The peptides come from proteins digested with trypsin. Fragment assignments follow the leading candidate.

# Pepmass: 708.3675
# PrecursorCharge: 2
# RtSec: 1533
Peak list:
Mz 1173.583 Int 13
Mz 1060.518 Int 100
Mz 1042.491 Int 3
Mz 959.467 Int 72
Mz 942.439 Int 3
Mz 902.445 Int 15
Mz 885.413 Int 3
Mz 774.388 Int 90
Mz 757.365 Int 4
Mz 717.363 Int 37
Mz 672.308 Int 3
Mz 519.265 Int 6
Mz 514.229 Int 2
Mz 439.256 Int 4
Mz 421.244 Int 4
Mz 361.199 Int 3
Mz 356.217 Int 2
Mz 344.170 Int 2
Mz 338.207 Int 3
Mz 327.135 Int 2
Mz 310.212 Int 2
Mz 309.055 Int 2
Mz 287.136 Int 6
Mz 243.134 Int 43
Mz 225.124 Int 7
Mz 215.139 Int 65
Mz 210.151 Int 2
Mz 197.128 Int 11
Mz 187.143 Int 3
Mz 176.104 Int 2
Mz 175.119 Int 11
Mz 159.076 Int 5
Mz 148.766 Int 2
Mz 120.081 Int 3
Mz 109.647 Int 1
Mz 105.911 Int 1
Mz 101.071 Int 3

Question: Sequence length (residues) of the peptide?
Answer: 13 residues long.

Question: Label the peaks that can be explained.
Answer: y1 = 175.119, y2 = 361.199, y4 = 519.265, y6 = 717.363, y7 = 774.388, y8 = 902.445, y9 = 959.467, y10 = 1060.518, b2 = 243.134, b3 = 356.217, y2-NH3 = 344.170, y7-NH3 = 757.365, y8-NH3 = 885.413, y9-NH3 = 942.439, b2-H2O = 225.124, b3-H2O = 338.207, b4-H2O = 439.256, a2 = 215.139, internal TG = 159.076, internal TGQ = 287.136, Imm-Q = 101.071

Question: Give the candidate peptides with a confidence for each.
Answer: ELITGQGPTSAWR
Confidence: very strong